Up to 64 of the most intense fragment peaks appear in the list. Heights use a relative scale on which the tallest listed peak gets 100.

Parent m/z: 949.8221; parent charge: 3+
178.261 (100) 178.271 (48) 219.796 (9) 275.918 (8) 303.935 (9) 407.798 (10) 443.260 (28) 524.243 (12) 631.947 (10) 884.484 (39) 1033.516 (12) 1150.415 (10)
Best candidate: EHGSLPQQTTLLDLMDALPSSGLPAQK
Est. probability: 60%
Neutral mass: 2846.444 Da
Interpreted peaks:
* 443.260 = y4
* 524.243 = b5
* 884.484 = y9

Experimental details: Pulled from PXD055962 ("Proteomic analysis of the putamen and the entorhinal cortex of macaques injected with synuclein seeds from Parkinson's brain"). Digestion of the proteins employed trypsin. Tandem mass spectra were obtained on Orbitrap Fusion Lumos by means of HCD fragmentation.